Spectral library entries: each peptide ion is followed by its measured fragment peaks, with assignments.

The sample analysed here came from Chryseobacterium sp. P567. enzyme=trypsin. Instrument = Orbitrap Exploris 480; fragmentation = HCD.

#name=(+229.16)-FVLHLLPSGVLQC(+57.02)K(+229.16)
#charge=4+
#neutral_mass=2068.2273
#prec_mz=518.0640
#m/z,Height,annotation
110.0710,41.1,immonium H
116.0166,3.4,
120.0806,13.4,immonium F
133.0429,6.3,immonium C(cam)
136.0756,10.5,
157.0973,3.5,int(GV)
159.0919,4.5,
167.0816,4.9,int(PS-H2O)
175.1192,3.6,
183.1492,8.6,
185.0915,9.7,int(PS)
197.1285,3.0,
202.0776,50.3,
224.1027,15.9,int(PSG-H2O)
230.1701,34.1,cleaved tag
242.1134,28.6,int(PSG)
242.1495,8.7,int(LQ)
244.0750,5.2,
248.1809,3.0,
260.1432,2.9,y2-NH3²⁺
268.6569,7.3,y2²⁺
272.0699,4.1,
313.1870,30.7,
323.6808,23.9,
341.1818,18.9,int(PSGV)
349.7319,4.6,
355.1977,3.0,int(LPSG)
363.7286,100.0,b4²⁺
371.7095,3.0,
376.2756,71.8,y1
377.2398,4.4,b1
387.1925,3.0,
406.2722,7.6,
420.2708,93.9,b5²⁺
420.3071,3.1,
426.2699,6.3,
454.2669,3.6,int(PSGVL)
462.8156,6.4,
476.3051,9.6,b2
476.8124,52.4,b6²⁺
489.3619,2.7,
525.3401,2.7,b7²⁺
535.3046,2.9,
536.3061,94.7,y2
559.8506,5.3,b8-H2O²⁺
583.3696,4.3,
588.3604,11.2,b9-H2O²⁺
589.3914,44.7,b3
591.3706,4.8,
597.3654,20.8,b9²⁺
632.9033,8.6,
633.4045,9.4,
646.3452,3.1,
646.9000,10.2,b10²⁺
647.3387,37.3,y3-NH3
664.3646,33.0,y3
698.4545,4.2,a4
726.4490,39.6,b4
738.4025,3.0,
777.4493,4.7,y4
839.5319,35.3,b5
924.6172,2.7,a6
952.6168,45.3,b6
952.7341,2.8,
Confidence: 99%

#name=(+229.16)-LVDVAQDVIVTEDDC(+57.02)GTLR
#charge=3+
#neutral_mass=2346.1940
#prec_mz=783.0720
#m/z,Height,annotation
118.4952,3.0,
120.0805,3.5,
173.1282,3.0,int(VT-CO)
175.1188,14.8,y1
183.1490,5.3,
185.1646,8.9,int(VI-CO)
187.1075,6.4,
199.0712,4.8,
200.1029,8.8,int(AQ)
201.1231,4.9,int(VT)
202.0777,13.5,
203.1027,3.6,int(TE-CO)
213.1596,4.7,int(VI)
226.0821,3.3,
227.0661,7.4,
230.1702,5.7,cleaved tag
231.0977,2.9,int(TE)
244.0925,27.3,int(QD)
288.2032,4.8,y2
298.1031,15.1,
315.1298,19.5,int(AQD)
328.7122,4.4,
343.2540,5.1,b1
346.1420,4.1,
351.2018,3.7,
364.2313,25.4,
369.2127,3.6,
376.2757,5.6,
428.2605,9.3,y4-H2O
442.3225,7.2,b2
446.2719,6.6,y4
485.7736,23.2,
535.3076,3.2,
557.3490,44.2,b3
606.3025,33.6,y5
628.4230,2.8,a4
655.4146,2.9,
656.4175,86.4,b4
721.3290,24.7,y6
726.4482,2.6,
727.4543,62.7,b5
836.3550,27.0,y7
855.5115,13.5,b6
910.5197,3.9,
947.3885,4.9,y8-H2O
953.5174,3.4,b7-NH3
965.3978,27.6,y8
969.5396,3.0,
970.5392,100.0,b7
983.4916,6.4,
984.4895,8.1,
1022.4174,4.0,
1041.6161,2.9,a8
1048.4335,3.3,y9-H2O
1066.4456,62.6,y9
1069.6075,34.8,b8
1096.5758,3.3,
1097.5748,5.6,
1147.5054,6.0,y10-H2O
1165.5145,52.0,y10
1182.6936,7.8,b9
1196.6498,2.7,
1278.5981,26.3,y11
1354.7196,3.2,
Confidence: 99%

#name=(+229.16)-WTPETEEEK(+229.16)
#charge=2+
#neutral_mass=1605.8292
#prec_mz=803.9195
#m/z,Height,annotation
121.1732,3.7,
173.1495,10.4,
175.1563,7.6,
186.1530,3.6,
188.1597,6.0,
202.0777,17.2,
230.1701,100.0,cleaved tag
315.2592,6.9,
343.2544,10.6,
376.2758,27.9,y1
388.2550,17.4,a1
416.2495,45.2,b1
463.3082,9.0,
472.2971,13.3,
473.2700,9.4,
489.3021,12.1,a2
499.2855,2.7,b2-H2O
505.3181,13.7,y2
517.2971,50.3,b2
562.3757,11.5,
571.3652,3.8,
634.3608,13.2,y3
677.4022,3.5,
686.3926,12.3,
715.3967,2.9,a4
743.3919,7.7,b4
763.4057,7.5,y4
781.9077,18.6,
794.9202,22.6,precursor-H2O²⁺
800.4318,2.6,
844.4431,3.0,b5
864.4495,16.2,y5
920.4883,6.2,
921.4927,8.3,
929.4683,2.6,
936.4298,3.3,
973.4782,6.1,b6
993.4948,4.4,y6
1035.5118,2.9,
1036.5154,5.5,
1044.5040,9.0,
1045.5067,12.1,
1072.5337,4.5,y7-H2O
1090.5455,79.2,y7
1102.5232,7.8,b7
1134.5872,2.6,
1135.5837,5.1,
1144.5789,4.3,
1147.5652,6.1,
1173.5732,2.9,y8-H2O
1191.5933,29.0,y8
1231.5707,8.9,b8
1249.5887,5.6,
1263.6260,3.7,
1264.6310,8.1,
1377.6805,15.3,
1431.7134,4.5,
1432.7092,6.9,
1434.7076,6.1,
1448.7344,19.7,
1449.7336,37.6,
1450.7186,26.5,
1451.7224,27.4,
1452.7211,29.6,
Confidence: 99%

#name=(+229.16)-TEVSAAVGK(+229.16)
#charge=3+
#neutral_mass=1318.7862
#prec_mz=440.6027
#m/z,Height,annotation
143.1177,8.2,int(AV-CO)
159.0763,1.6,int(SA)
171.1124,2.3,int(AV)
176.1595,1.2,
202.0775,6.2,
230.1132,1.0,int(SAA)
230.1700,8.4,cleaved tag
266.6862,2.3,y3²⁺
314.6786,8.7,
323.6836,1.9,
331.2178,2.7,b1
350.1974,3.4,
376.2756,10.8,y1
432.2619,1.7,a2
432.2968,2.0,
433.2967,100.0,y2
460.2600,19.3,b2
531.3298,2.6,a3
532.3654,25.7,y3
559.3282,14.4,b3
603.4024,8.4,y4
616.3481,1.0,
618.3646,1.9,a4
628.3496,28.3,b4-H2O
646.3600,30.2,b4
671.3915,1.4,
674.4380,1.3,y5
689.4023,7.7,a5
699.3865,8.2,b5-H2O
717.3970,43.4,b5
760.4398,3.7,a6
788.4333,25.4,b6
Confidence: 99%

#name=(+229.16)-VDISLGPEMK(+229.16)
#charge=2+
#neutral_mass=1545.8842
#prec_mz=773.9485
#m/z,Height,annotation
173.1493,7.3,
175.1559,4.8,
176.1594,5.2,
186.1527,2.8,
188.1593,4.3,
202.0774,18.7,
230.1699,100.0,cleaved tag
301.2435,21.6,a1
315.2590,11.4,
329.2384,21.8,b1
343.2541,14.6,
358.1433,4.2,int(PEM)
372.2814,4.2,
376.2755,42.0,y1
444.2654,91.9,b2
444.3008,6.7,
458.2822,5.3,
472.2964,17.9,
489.3590,3.2,
504.3335,10.0,
507.3156,27.8,y2
529.3540,6.5,a3
557.3488,25.1,b3
603.4028,7.4,
616.3878,3.7,a4
626.3692,7.1,b4-H2O
644.3812,42.4,b4
645.4481,2.9,
687.3484,6.5,
717.4888,3.5,
729.4702,12.2,a5
733.4106,34.7,y4
739.4535,8.9,b5-H2O
757.4657,25.4,b5
764.9452,13.1,precursor-H2O²⁺
790.4315,61.6,y5
801.4361,2.8,
814.4852,25.7,b6
829.4332,3.9,
830.4351,6.3,
903.5145,21.1,y6
943.5148,5.5,
990.5469,41.2,y7
1012.5863,3.4,a8
1040.5797,15.4,b8
1043.5820,2.8,
1058.5830,3.4,
1073.6278,4.2,
1074.6223,13.7,
1075.6252,14.5,
1103.6318,26.1,y8
1143.6257,2.7,a9
1171.6311,12.8,b9
1189.6409,4.4,
1203.6672,2.9,
1204.6721,5.8,
1218.6589,22.3,y9
1317.7340,14.6,
1371.7570,4.1,
1372.7563,4.4,
1374.7650,3.8,
1388.7803,24.3,
1389.7749,44.1,
1392.7777,33.3,
Confidence: 99%